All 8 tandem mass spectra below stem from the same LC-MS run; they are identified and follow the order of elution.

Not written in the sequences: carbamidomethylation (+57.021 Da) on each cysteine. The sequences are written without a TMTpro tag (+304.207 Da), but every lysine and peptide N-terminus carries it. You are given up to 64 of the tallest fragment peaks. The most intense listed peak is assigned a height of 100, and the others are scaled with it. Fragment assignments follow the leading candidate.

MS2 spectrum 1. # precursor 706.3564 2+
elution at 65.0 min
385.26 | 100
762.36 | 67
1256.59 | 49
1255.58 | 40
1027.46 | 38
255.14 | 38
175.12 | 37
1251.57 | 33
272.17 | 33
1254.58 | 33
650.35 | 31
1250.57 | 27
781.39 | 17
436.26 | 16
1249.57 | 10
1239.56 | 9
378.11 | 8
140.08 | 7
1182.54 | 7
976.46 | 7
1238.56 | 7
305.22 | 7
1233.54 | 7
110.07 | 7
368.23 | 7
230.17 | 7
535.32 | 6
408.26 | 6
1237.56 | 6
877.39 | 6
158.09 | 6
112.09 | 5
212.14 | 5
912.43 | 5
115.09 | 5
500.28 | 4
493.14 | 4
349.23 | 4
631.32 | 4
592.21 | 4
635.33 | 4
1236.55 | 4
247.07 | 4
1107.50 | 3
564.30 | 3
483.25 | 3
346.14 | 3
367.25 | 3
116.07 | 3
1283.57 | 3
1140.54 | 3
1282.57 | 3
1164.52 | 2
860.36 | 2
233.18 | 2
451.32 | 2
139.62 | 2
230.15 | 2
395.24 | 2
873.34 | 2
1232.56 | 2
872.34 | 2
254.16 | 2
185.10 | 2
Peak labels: [(175.12, "y1+ +R"), (272.17, "y2+ +P"), (385.26, "y3+ +L"), (500.28, "y4+ +D"), (631.32, "y5+ +M"), (762.36, "y6+ +M"), (877.39, "y7+ +D"), (976.46, "y8+ +V"), (436.26, "b1+ +M"), (535.32, "b2+ +V"), (650.35, "b3+ +D"), (781.39, "b4+ +M"), (912.43, "b5+ +M"), (1027.46, "b6+ +D"), (1140.54, "b7+ +L"), (158.09, "y1-NH3+"), (254.16, "y2-H2O+"), (255.14, "y2-NH3+"), (367.25, "y3-H2O+"), (368.23, "y3-NH3+"), (483.25, "y4-NH3+"), (860.36, "y7-NH3+"), (408.26, "a1+"), (247.07, "internal DM"), (346.14, "internal VDM"), (378.11, "internal DMM"), (493.14, "internal DMMD"), (112.09, "Imm-R-NH3"), (305.22, "whole tag")]
Top hit: MVDMMDLPR [confident]
Source protein: Replication protein A 14 kDa subunit (RPA3, P35244)
Protein positions: 1-9

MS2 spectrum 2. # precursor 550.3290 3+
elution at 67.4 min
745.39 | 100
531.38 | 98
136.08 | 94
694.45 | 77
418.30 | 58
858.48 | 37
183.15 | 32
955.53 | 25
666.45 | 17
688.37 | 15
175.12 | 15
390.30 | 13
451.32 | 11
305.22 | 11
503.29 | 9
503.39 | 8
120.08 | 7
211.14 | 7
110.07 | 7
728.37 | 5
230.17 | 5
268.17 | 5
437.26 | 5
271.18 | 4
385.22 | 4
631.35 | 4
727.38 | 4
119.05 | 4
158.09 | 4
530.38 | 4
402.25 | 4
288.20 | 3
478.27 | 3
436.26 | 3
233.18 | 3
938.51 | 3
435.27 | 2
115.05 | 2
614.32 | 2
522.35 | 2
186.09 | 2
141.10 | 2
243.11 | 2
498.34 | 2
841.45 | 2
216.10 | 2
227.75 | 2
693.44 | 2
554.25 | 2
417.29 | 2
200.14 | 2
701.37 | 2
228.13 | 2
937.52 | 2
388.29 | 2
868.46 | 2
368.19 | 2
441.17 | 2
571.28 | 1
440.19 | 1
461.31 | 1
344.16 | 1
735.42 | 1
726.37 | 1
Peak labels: [(175.12, "y1+ +R"), (288.20, "y2+ +L"), (402.25, "y3+ +N"), (503.29, "y4+ +T"), (631.35, "y5+ +Q"), (688.37, "y6+ +G"), (745.39, "y7+ +G"), (858.48, "y8+ +L"), (955.53, "y9+ +P"), (478.27, "y9++"), (418.30, "b1+ +L"), (531.38, "b2+ +L"), (694.45, "b3+ +Y"), (158.09, "y1-NH3+"), (271.18, "y2-NH3+"), (385.22, "y3-NH3+"), (614.32, "y5-NH3+"), (727.38, "y7-H2O+"), (728.37, "y7-NH3+"), (841.45, "y8-NH3+"), (937.52, "y9-H2O+"), (938.51, "y9-NH3+"), (390.30, "a1+"), (503.39, "a2+"), (666.45, "a3+"), (115.05, "internal GG"), (183.15, "internal PL-CO"), (186.09, "internal GQ"), (200.14, "internal NL-CO"), (211.14, "internal PL"), (216.10, "internal TN"), (228.13, "internal NL"), (243.11, "internal GGQ"), (268.17, "internal PLG"), (344.16, "internal QTN"), (136.08, "Imm-Y"), (305.22, "whole tag")]
Top hit: LLYPLGGQTNLR [confident]
Source protein: Nucleoporin NUP188 (NUP188, Q5SRE5)
Protein positions: 501-512

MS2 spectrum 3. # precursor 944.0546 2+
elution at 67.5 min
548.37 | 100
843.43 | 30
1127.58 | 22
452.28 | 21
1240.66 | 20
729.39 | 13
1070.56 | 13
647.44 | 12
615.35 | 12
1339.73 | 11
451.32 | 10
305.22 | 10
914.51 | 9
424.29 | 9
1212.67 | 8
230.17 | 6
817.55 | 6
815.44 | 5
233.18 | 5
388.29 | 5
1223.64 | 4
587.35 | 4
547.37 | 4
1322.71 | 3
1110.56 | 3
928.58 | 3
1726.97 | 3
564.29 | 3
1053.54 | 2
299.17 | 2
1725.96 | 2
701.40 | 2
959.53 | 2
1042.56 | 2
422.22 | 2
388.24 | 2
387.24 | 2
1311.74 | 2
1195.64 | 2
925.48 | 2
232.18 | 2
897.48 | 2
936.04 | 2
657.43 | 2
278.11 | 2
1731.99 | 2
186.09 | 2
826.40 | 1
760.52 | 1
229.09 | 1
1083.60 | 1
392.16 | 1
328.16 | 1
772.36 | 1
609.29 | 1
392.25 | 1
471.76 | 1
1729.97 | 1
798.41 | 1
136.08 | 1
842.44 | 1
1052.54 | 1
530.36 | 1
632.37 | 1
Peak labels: [(451.32, "y1+ +K"), (548.37, "y2+ +P"), (647.44, "y3+ +V"), (760.52, "y4+ +L"), (817.55, "y5+ +G"), (452.28, "b1+ +F"), (615.35, "b2+ +Y"), (729.39, "b3+ +N"), (843.43, "b4+ +N"), (1070.56, "b6+ +VQ"), (1127.58, "b7+ +G"), (1240.66, "b8+ +L"), (1339.73, "b9+ +V"), (530.36, "y2-H2O+"), (928.58, "y6-NH3+"), (826.40, "b4-NH3+"), (925.48, "b5-NH3+"), (1053.54, "b6-NH3+"), (1110.56, "b7-NH3+"), (1223.64, "b8-NH3+"), (1322.71, "b9-NH3+"), (424.29, "a1+"), (587.35, "a2+"), (701.40, "a3+"), (815.44, "a4+"), (1042.56, "a6+"), (1212.67, "a8+"), (1311.74, "a9+"), (186.09, "internal QG"), (229.09, "internal NN"), (278.11, "internal YN"), (299.17, "internal QGL"), (328.16, "internal NNV"), (392.16, "internal YNN"), (136.08, "Imm-Y"), (305.22, "whole tag")]
Top hit: FYNNVQGLVPK [confident]
Source protein: Protein RRP5 homolog (PDCD11, Q14690)
Protein positions: 561-571

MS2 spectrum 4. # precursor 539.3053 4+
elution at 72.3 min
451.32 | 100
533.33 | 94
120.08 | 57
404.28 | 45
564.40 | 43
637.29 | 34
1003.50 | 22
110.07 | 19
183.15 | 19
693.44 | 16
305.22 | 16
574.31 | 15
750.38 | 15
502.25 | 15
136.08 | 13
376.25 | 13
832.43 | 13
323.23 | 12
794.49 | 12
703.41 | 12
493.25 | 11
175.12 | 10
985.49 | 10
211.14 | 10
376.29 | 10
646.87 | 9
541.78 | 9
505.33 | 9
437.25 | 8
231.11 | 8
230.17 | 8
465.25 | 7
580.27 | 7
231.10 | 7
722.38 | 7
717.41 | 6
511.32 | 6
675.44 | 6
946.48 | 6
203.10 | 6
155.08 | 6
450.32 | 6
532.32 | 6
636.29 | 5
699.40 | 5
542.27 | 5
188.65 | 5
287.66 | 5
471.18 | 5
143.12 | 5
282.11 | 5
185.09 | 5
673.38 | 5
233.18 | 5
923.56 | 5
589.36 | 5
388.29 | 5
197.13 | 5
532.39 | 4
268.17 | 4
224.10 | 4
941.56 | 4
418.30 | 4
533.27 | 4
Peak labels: [(451.32, "y1+ +K"), (564.40, "y2+ +L"), (693.44, "y3+ +E"), (794.49, "y4+ +T"), (941.56, "y5+ +F"), (404.28, "b1+ +V"), (533.33, "b2+ +E"), (717.41, "b4+ +PS"), (832.43, "b5+ +D"), (946.48, "b6+ +N"), (1003.50, "b7+ +G"), (675.44, "y3-H2O+"), (923.56, "y5-H2O+"), (699.40, "b4-H2O+"), (985.49, "b7-H2O+"), (376.29, "a1+"), (505.33, "a2+"), (155.08, "internal GP"), (183.15, "internal PL-CO"), (185.09, "internal PS"), (203.10, "internal TE-CO"), (211.14, "internal PL"), (231.10, "internal TE"), (268.17, "internal GPL"), (471.18, "internal PSDNG"), (120.08, "Imm-F"), (305.22, "whole tag")]
Top hit: VEPSDNGPLFTELK [confident]
Source protein: Serine/threonine-protein kinase VRK1 (VRK1, Q99986)
Protein positions: 72-85

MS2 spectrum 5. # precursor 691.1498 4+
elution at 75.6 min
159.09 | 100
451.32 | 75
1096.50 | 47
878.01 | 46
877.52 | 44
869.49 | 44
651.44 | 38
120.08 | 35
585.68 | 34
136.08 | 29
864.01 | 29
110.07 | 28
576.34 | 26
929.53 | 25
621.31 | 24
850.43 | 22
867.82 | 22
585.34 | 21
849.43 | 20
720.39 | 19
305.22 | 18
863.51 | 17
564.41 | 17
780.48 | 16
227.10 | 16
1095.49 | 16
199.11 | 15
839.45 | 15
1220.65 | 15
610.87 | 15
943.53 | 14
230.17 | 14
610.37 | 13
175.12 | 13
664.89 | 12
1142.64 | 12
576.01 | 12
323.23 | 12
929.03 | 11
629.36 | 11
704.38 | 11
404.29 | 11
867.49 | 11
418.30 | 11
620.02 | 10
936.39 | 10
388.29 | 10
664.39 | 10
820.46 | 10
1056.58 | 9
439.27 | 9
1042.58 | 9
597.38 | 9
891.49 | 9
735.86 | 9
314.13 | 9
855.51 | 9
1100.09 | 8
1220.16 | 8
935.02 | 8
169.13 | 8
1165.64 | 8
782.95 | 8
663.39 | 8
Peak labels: [(451.32, "y1+ +K"), (564.41, "y2+ +L"), (651.44, "y3+ +S"), (780.48, "y4+ +E"), (439.27, "y5++ +P"), (404.29, "b1+ +V"), (585.34, "b12+++"), (704.38, "b15+++ +MPE"), (610.37, "b7-NH3++"), (314.13, "internal PES"), (120.08, "Imm-F"), (136.08, "Imm-Y"), (305.22, "whole tag"), (585.68, "b12+++ isotope"), (610.87, "b7-NH3++ isotope")]
Top hit: VYFRLPRPPPPEMPESLK [fairly confident]
Source protein: Solute carrier family 25 member 3 (SLC25A3, Q00325)
Protein positions: 338-355

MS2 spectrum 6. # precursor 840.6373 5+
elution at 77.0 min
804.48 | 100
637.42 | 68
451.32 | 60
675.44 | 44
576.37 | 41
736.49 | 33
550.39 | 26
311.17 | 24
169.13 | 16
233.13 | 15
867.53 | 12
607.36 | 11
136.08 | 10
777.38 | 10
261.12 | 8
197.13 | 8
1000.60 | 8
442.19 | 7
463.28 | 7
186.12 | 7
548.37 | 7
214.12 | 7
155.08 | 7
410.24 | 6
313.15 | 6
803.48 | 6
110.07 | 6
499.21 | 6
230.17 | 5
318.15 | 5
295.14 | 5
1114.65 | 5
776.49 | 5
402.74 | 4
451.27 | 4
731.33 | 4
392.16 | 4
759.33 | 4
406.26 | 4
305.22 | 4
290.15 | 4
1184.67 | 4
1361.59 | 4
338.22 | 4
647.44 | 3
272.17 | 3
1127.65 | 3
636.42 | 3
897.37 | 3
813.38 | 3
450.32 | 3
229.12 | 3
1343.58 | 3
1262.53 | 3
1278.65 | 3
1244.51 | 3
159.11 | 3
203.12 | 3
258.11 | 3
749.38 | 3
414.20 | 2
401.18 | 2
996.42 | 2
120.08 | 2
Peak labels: [(451.32, "y1+ +K"), (550.39, "y2+ +V"), (637.42, "y3+ +S"), (736.49, "y4+ +V"), (867.53, "y5+ +M"), (1127.65, "y7+ +PY"), (1184.67, "y8+ +G"), (406.26, "b1+ +T"), (463.28, "b2+ +G"), (576.37, "b3+ +L"), (675.44, "b4+ +V"), (804.48, "b5+ +E"), (1000.60, "b7+ +PV"), (1114.65, "b8+ +N"), (1278.65, "b22-H2O++"), (548.37, "a3+"), (647.44, "a4+"), (776.49, "a5+"), (155.08, "internal GP"), (169.13, "internal PV-CO"), (186.12, "internal VN-CO"), (197.13, "internal PV"), (214.12, "internal VN"), (229.12, "internal VE"), (233.13, "internal PY-CO"), (258.11, "internal QE"), (261.12, "internal PY"), (295.14, "internal PSQ-H2O"), (311.17, "internal PVN"), (313.15, "internal PSQ"), (318.15, "internal GPY"), (392.16, "internal PYM"), (410.24, "internal PVNV"), (414.20, "internal TPSQ"), (442.19, "internal PSQE"), (499.21, "internal PSQEG"), (110.07, "Imm-H"), (136.08, "Imm-Y"), (305.22, "whole tag")]
Top hit: TGLVEPVNVVDNGDGTHTVTYTPSQEGPYMVSVK [fairly confident]
Source protein: Isoform 8 of Filamin-B (FLNB, O75369-8)
Protein positions: 1494-1527

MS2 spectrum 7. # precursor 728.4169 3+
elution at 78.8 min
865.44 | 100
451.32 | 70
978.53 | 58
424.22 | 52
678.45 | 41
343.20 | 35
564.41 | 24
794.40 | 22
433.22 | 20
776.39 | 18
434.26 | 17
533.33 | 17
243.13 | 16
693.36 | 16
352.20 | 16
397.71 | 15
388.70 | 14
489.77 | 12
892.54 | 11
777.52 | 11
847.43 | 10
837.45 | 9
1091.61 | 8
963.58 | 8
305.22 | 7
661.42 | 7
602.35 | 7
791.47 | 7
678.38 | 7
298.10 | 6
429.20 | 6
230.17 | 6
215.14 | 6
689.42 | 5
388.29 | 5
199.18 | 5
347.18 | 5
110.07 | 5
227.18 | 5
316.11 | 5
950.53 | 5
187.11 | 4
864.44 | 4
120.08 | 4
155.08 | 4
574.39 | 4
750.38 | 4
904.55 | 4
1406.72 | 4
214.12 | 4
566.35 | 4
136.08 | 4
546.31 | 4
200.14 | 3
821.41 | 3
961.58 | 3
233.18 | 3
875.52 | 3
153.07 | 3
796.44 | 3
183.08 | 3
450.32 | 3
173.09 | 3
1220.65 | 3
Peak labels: [(451.32, "y1+ +K"), (564.41, "y2+ +I"), (678.45, "y3+ +N"), (777.52, "y4+ +V"), (892.54, "y5+ +D"), (963.58, "y6+ +A"), (434.26, "b1+ +E"), (533.33, "b2+ +V"), (693.36, "b3+ +C"), (794.40, "b4+ +T"), (865.44, "b5+ +A"), (978.53, "b6+ +L"), (1091.61, "b7+ +L"), (1220.65, "b8+ +E"), (1406.72, "b10+ +AD"), (661.42, "y3-NH3+"), (875.52, "y5-NH3+"), (776.39, "b4-H2O+"), (847.43, "b5-H2O+"), (837.45, "a5+"), (950.53, "a6+"), (155.08, "internal TA-H2O"), (173.09, "internal TA"), (199.18, "internal LL-CO"), (214.12, "internal VN"), (215.14, "internal LE-CO"), (227.18, "internal LL"), (243.13, "internal LE"), (298.10, "internal EAD-H2O"), (316.11, "internal EAD"), (429.20, "internal LEAD"), (305.22, "whole tag")]
Top hit: EVCTALLEADVNIK [confident]
Source protein: Signal recognition particle subunit SRP54 (SRP54, P61011)
Protein positions: 34-47

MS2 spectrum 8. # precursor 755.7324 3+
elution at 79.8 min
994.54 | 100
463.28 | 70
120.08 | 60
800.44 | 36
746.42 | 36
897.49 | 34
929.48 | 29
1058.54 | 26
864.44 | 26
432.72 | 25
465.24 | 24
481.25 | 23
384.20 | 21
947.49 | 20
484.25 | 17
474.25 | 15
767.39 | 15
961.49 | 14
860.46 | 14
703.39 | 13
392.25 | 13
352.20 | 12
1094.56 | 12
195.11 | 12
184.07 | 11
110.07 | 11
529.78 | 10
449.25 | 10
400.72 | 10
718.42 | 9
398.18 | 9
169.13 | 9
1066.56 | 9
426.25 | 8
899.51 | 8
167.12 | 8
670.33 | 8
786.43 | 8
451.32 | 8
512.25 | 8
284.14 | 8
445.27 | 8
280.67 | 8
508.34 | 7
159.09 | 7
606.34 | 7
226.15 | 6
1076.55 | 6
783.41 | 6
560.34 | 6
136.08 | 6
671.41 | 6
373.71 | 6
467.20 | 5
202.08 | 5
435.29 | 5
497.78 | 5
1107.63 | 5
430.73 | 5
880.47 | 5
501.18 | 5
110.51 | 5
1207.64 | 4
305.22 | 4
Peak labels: [(426.25, "y4+"), (670.33, "y6+ +PM[Oxidation]"), (767.39, "y7+ +P"), (384.20, "y7++"), (864.44, "y8+ +P"), (432.72, "y8++"), (961.49, "y9+ +P"), (481.25, "y9++"), (1058.54, "y10+ +P"), (529.78, "y10++"), (392.25, "b1+ +S"), (463.28, "b2+ +A"), (560.34, "b3+ +P"), (746.42, "b4+ +W"), (860.46, "b5+ +N"), (947.49, "b6+ +S"), (1094.56, "b7+ +F"), (1207.64, "b8+ +L"), (606.34, "y6-CH4SO+"), (703.39, "y7-CH4SO+"), (352.20, "y7-CH4SO++"), (800.44, "y8-CH4SO+"), (400.72, "y8-CH4SO++"), (897.49, "y9-CH4SO+"), (449.25, "y9-CH4SO++"), (994.54, "y10-CH4SO+"), (497.78, "y10-CH4SO++"), (1107.63, "y11-CH4SO+"), (445.27, "b2-H2O+"), (929.48, "b6-H2O+"), (1076.55, "b7-H2O+"), (435.29, "a2+"), (718.42, "a4+"), (1066.56, "a7+"), (167.12, "internal PP-CO"), (184.07, "internal NS-H2O"), (195.11, "internal PP"), (202.08, "internal NS"), (284.14, "internal PW"), (398.18, "internal PWN"), (120.08, "Imm-F"), (159.09, "Imm-W"), (305.22, "whole tag")]
Top hit: SAPWNSFLPPPPPM[Oxidation]PGPR [confident]
Source protein: Survival motor neuron protein (SMN1, Q16637)
Protein positions: 187-204

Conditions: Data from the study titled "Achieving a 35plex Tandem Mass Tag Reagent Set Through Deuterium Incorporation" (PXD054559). The sample derives from Homo sapiens. Cell lysis in 8 M urea/EPPS, reduction (TCEP), alkylation (iodoacetamide), chloroform-methanol precipitation, Lys-C/trypsin digestion, TMTpro/TMTproD labelling with bridge channel, pooling, Sep-Pak desalting; Orbitrap Exploris 480 / Eclipse LC-MS/MS. The sample: material: cells. The protease used was trypsin. Spectra were acquired by HCD fragmentation.